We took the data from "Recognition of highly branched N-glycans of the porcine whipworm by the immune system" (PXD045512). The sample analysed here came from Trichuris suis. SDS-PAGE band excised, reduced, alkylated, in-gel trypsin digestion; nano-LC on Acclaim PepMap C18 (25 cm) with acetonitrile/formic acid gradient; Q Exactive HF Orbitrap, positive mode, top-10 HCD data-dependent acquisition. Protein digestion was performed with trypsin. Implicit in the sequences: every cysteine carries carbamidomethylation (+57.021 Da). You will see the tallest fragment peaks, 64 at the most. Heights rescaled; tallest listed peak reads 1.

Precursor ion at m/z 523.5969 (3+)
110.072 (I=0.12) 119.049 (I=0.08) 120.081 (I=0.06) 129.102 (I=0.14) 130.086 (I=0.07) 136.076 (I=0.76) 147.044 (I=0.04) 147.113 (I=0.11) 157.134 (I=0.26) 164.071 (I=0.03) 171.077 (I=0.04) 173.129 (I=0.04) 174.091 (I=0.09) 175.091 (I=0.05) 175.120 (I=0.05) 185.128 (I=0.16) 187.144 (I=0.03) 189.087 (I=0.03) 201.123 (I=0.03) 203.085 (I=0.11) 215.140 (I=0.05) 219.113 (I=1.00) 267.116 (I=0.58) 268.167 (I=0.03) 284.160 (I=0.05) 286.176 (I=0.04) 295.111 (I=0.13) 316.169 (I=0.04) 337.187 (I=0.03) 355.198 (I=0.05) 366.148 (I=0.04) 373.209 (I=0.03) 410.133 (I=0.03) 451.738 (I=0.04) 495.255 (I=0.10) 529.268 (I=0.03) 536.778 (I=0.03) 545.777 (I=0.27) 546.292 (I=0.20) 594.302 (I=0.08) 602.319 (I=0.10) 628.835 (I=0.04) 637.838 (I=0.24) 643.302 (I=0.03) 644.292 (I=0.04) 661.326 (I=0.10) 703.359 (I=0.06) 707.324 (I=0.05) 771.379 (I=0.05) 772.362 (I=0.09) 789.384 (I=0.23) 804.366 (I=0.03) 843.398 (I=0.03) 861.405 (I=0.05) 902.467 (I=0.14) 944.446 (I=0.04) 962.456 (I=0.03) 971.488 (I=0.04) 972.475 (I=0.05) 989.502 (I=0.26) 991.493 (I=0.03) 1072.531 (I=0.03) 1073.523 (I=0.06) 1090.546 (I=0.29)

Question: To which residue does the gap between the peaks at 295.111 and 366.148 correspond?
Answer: The gap is 71.037, which matches alanine (A), residue mass 71.037.

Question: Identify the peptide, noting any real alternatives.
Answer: YMALTSLQDRNEK - almost certain

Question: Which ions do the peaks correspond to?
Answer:
147.113,y1
661.326,y5
789.384,y6
902.467,y7
451.738,y7(2+)
989.502,y8
495.255,y8(2+)
1090.546,y9
545.777,y9(2+)
602.319,y10(2+)
637.838,y11(2+)
703.359,y12(2+)
295.111,b2
366.148,b3
129.102,y1-H2O
130.086,y1-NH3
529.268,y4-NH3
771.379,y6-H2O
772.362,y6-NH3
971.488,y8-H2O
972.475,y8-NH3
1072.531,y9-H2O
1073.523,y9-NH3
628.835,y11-H2O(2+)
267.116,a2
157.134,int AL-CO
171.077,int TS-H2O
173.129,int SL-CO
175.091,int MA-CO
185.128,int AL
187.144,int LT-CO
189.087,int TS
201.123,int SL
203.085,int MA
215.140,int LT
268.167,int ALT-H2O
286.176,int ALT
316.169,int MAL
373.209,int ALTS
136.076,imm. Y

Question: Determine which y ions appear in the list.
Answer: y1, y5, y6, y7, y8, y9, y10, y11 and y12.

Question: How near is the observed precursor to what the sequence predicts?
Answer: The calculated m/z comes out at 523.5961, for an error of +1.5 ppm.